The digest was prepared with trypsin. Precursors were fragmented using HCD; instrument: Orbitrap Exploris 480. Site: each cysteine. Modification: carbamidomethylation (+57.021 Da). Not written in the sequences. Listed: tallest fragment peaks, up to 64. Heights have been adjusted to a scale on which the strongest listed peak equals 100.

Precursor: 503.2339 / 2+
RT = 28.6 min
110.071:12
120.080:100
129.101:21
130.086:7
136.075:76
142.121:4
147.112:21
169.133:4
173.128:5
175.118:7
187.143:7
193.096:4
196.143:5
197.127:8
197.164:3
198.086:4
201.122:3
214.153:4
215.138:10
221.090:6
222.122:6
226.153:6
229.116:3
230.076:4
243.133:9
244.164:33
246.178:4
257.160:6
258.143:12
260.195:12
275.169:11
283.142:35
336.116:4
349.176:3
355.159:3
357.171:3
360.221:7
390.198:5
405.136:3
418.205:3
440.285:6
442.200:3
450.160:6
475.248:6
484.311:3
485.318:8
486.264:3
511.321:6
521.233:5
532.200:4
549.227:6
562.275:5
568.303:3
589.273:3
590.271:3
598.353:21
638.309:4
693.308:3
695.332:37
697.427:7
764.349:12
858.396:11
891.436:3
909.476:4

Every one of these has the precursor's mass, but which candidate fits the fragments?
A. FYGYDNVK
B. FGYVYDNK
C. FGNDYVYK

Candidate A. Ion matches (b and y): 7 for A, 3 for B and 2 for C.

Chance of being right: 99%
Identified fragments:
120.08  Imm-F
129.10  y1-H2O
130.09  y1-NH3
136.08  Imm-Y
147.11  y1
193.10  int YG-CO
221.09  int YG
230.08  int DN
246.18  y2
283.14  a2
336.12  int GYD
360.22  y3
450.16  int GYDN
475.25  y4
638.31  y5
695.33  y6
858.40  y7